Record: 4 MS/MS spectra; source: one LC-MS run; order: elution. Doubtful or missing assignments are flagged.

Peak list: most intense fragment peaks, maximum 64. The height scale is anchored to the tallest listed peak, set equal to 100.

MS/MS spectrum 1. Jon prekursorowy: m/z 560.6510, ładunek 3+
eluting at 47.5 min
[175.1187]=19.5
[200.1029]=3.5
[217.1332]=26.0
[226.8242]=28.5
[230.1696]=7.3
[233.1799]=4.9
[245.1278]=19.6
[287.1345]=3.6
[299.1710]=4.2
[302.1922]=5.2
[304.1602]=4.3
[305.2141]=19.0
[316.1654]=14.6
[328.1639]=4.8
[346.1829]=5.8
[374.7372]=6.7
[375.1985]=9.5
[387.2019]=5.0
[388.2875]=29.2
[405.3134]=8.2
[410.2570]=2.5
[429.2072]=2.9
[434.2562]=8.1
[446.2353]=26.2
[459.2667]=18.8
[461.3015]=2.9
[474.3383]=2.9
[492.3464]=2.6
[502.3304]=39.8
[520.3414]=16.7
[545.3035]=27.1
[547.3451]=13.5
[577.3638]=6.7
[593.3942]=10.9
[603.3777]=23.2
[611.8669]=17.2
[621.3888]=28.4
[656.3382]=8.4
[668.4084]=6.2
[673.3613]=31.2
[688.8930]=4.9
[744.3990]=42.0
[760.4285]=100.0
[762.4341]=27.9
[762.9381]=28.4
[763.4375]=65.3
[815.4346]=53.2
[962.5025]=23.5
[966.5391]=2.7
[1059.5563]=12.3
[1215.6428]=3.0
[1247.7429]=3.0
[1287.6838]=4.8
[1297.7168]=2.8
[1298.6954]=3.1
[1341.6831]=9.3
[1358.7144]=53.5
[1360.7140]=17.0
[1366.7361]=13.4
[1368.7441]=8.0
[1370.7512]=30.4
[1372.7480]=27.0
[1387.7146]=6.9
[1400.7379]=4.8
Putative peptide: K[TMTpro]STPFAAQVAAER
Confidence: weak, 60%
Not ruled out: [TMTpro]-KSTPFAAQVAAER, very weak, 35%
Peak labels, assuming the first:
175.1187: y1
287.1345: y2-NH3
299.1710: internal AQV
302.1922: b3-H2O++
304.1602: y2
305.2141: tag ion
316.1654: internal PFA
375.1985: y3
387.2019: internal PFAA
405.3134: a1
429.2072: y4-NH3
446.2353: y4
492.3464: a2
502.3304: b2-H2O
520.3414: b2
545.3035: y5
593.3942: a3
603.3777: b3-H2O
621.3888: b3
656.3382: y6-NH3
673.3613: y6
688.8930: b11++
744.3990: y7
815.4346: y8
962.5025: y9
1059.5563: y10

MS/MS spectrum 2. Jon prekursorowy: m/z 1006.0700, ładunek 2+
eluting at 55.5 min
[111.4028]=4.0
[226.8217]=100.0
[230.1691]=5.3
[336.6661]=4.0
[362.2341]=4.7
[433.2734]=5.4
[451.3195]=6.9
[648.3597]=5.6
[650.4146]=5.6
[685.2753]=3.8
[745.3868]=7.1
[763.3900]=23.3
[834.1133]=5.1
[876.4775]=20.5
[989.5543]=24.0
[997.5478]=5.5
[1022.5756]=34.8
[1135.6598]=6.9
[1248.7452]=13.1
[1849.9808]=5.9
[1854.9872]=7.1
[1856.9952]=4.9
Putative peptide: [TMTpro]-GASQN[Deamidated]IIPSSTGAAK[TMTpro]
Confidence: very strong, 98%
Chemical formula: C74[13C]14H149N19[15N]4O29 | Precursor error: +0.6 ppm | Backbone bonds with an ion: 8 of 14 | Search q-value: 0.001
Peak labels:
362.2341: b1
433.2734: b2
451.3195: y1
648.3597: b4
650.4146: y4
745.3868: b5-H2O
763.3900: b5
876.4775: b6
989.5543: b7
997.5478: parent-NH3++
1022.5756: y8
1135.6598: y9
1248.7452: y10

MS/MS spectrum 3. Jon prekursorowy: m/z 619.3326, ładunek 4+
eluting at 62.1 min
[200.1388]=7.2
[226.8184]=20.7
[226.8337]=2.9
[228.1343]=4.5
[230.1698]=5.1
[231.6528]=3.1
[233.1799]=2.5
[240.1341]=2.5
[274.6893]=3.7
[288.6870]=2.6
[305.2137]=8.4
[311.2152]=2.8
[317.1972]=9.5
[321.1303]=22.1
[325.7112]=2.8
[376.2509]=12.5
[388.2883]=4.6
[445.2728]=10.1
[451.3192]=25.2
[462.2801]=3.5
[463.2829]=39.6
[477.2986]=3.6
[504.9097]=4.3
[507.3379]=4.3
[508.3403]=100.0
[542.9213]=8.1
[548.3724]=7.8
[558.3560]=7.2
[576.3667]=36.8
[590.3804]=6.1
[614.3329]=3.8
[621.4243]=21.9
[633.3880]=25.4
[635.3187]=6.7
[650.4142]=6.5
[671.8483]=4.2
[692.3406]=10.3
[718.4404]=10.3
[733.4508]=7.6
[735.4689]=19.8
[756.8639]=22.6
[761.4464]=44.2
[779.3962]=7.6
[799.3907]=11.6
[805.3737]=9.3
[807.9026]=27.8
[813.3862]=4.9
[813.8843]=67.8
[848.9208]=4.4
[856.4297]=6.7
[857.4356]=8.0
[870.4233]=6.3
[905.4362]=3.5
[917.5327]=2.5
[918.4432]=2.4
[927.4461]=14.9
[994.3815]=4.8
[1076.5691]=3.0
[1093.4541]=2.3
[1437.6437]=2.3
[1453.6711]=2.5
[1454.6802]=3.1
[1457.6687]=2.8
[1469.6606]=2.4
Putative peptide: [TMTpro]-ASIGQVGNTDNENINLGK[TMTpro] plus a sodium ion in place of a proton (+21.982 Da), site not determined
Confidence: strong, 90%
Protein: Large ribosomal subunit protein uL2 (rplB, Q6MJ17)
Peak labels:
200.1388: internal QV-CO
228.1343: internal QV
305.2137: tag ion
311.2152: y3++
376.2509: b1
445.2728: b2-H2O
451.3192: y1
463.2829: b2
508.3403: y2
548.3724: a3
558.3560: b3-H2O
576.3667: b3
621.4243: y3
633.3880: b4
671.8483: y9++
718.4404: y4-NH3
733.4508: a5
735.4689: y4
761.4464: b5
779.3962: y11++
799.3907: y12-NH3++
807.9026: y12++
848.9208: y13-NH3++
857.4356: y13++
917.5327: b7

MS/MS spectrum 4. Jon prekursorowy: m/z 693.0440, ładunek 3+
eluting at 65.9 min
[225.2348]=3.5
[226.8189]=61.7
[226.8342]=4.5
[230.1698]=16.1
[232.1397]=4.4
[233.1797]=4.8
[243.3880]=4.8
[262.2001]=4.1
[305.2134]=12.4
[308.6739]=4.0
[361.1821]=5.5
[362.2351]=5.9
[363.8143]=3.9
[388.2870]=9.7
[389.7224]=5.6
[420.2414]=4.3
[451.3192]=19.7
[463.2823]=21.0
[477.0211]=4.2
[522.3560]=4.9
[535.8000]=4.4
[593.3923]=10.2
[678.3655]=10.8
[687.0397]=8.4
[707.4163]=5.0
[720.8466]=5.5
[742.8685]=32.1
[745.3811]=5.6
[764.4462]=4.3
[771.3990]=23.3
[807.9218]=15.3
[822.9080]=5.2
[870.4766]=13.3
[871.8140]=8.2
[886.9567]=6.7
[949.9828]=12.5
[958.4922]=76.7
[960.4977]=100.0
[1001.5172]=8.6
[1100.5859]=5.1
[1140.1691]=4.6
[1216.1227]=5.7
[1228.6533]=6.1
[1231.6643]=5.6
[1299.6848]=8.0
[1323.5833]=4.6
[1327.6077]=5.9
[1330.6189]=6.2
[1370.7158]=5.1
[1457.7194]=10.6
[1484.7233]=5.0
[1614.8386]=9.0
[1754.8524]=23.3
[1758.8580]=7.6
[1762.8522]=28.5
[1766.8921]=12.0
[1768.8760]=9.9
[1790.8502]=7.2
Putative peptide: [TMTpro]-GTPFAAQVAAEDAAK[TMTpro] + a sodium ion in place of a proton (+21.982 Da) (site open)
Confidence: strong, 90%
Protein: Small ribosomal subunit protein uS11 (rpsK, Q6MJ34)
Peak labels:
305.2134: tag ion
362.2351: b1
451.3192: y1
463.2823: b2
522.3560: y2
593.3923: y3
687.0397: parent-H2O+++
807.9218: y13++
1001.5172: y7
1100.5859: y8
1228.6533: y9
1299.6848: y10
1370.7158: y11
1484.7233: b12
1614.8386: y13

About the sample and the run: Digestion enzyme: trypsin. Data acquired on Orbitrap Fusion Lumos.